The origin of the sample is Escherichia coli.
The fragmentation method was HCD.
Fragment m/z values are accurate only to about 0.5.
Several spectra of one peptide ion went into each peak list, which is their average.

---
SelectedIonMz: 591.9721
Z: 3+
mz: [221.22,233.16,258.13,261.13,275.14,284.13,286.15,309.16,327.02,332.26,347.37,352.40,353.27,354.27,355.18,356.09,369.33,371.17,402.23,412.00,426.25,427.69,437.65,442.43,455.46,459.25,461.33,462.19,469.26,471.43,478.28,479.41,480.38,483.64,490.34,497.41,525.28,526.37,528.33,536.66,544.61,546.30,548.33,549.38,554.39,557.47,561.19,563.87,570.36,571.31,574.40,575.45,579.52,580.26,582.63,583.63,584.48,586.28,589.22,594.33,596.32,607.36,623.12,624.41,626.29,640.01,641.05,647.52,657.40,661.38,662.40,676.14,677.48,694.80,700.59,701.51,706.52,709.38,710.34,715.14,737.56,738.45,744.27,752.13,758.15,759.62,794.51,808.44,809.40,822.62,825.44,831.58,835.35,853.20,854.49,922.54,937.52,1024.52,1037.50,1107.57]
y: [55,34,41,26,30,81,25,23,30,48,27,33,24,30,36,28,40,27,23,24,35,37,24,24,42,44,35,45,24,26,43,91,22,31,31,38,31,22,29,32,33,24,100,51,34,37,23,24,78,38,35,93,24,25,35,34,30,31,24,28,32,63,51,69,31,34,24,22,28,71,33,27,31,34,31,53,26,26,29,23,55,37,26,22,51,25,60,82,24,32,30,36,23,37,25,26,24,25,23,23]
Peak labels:
ion	m/z
y(2) +QK	275.14
y(5) +SAD	548.33
y(6) +I	661.38
y(7) +F	808.44
y(10) +ADL	1107.57
y(10)++	554.39
b(3) +QIE	371.17
b(4) +A	442.43
b(6) +GA	570.36
b(10)++	483.64
b(11)++ +F	557.47
b(13)++ +IS	657.40
y(4) or y(8)++	461.33
prec-H2O+++	586.28
b(6) iso1	571.31
y(6) iso1	662.40
y(7) iso1	809.40
Top hit: QIEAGAPADLFISADQK (confidence 0.99)
PTMs: none | Elemental formula: C78H124N20O27 | Theoretical neutral mass: 1772.8945 Da | Bond coverage: 9 of 16 | Protein: Molybdate-binding protein ModA (modA, P37329) | Residues: 69-85 | Order taken from the database: Q1-E3, G5-A6, A8-L10, A14-D15, Q16-K17